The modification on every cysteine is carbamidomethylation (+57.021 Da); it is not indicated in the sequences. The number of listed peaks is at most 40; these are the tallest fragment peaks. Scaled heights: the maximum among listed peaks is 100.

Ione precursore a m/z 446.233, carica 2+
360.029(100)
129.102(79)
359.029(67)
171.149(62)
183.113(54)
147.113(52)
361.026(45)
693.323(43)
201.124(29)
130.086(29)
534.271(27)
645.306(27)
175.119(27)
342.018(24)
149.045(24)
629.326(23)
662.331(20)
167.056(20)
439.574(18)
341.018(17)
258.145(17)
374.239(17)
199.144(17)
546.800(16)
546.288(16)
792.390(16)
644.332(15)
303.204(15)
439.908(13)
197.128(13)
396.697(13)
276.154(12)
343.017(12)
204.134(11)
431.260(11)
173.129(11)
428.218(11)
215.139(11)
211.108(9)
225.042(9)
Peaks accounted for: 129.10 y(1)-H2O, 171.15 a(2), 147.11 y(1), 693.32 y(6), 130.09 y(1)-NH3, 629.33 y(6)-CH4SO, 258.15 y(2)-NH3, 374.24 y(3), 199.14 b(2), 546.29 y(5), 792.39 y(7), 396.70 y(7)(2+), 431.26 y(4)
Candidate: VVM[Oxidation]DGVQK [almost certain]
Mods: oxidation on M3
Chemical formula: C37H66N10O13S
Calculated monoisotopic mass: 890.4532 Da
Explained intensity: 37%
Cleavages seen: 6 of 7
From protein: Complement component c3b, tandem duplicate 1 (LOC127354096, A0A8C4GSL5)

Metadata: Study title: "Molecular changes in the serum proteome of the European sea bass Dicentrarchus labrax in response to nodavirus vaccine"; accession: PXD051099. The sample was taken from Dicentrarchus labrax. The sample was digested using trypsin. Acquisition was done on Orbitrap Exploris 480.